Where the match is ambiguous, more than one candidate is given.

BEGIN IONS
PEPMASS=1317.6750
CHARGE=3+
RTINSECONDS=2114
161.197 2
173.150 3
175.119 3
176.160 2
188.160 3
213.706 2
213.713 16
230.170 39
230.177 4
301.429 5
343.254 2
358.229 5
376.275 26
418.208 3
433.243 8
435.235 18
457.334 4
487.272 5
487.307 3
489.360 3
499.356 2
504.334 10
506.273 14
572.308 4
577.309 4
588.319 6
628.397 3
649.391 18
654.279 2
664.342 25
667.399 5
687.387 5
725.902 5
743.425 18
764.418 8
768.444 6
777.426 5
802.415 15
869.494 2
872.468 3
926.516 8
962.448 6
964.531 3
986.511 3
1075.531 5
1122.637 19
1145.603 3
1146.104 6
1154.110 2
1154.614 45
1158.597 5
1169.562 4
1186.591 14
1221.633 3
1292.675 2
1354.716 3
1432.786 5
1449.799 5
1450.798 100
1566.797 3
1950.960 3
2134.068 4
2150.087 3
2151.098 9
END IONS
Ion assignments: y1 +K(tmt) (376.275), b1 +(tmt)-Q (358.229), b3 +TE (588.319), b4 +V (687.387), b11 (1450.798), b11 2+ (725.902), b16 (2134.068), b13-NH3 2+ (872.468), whole tag (230.170)
Best candidate: (tmt)-QTEVESLALHLFYMQNIEQDVRDDIQVMK(tmt)
Estimated confidence: 45%
Runners-up: something else 55%
Neutral mass: 3950.003 Da

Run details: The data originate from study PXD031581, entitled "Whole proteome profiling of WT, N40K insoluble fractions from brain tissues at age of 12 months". The sample was prepared from Mus musculus. Experimental condition: run type: fraction series; material: hippocampus; time: 12 months of age; extract: RIPA-insoluble fraction (8 M urea, 2% SDS); tmt mix: wild type and N40K transgenic; fraction: 32. Proteolysis: trypsin. Recorded with HCD fragmentation (instrument: Q Exactive HF).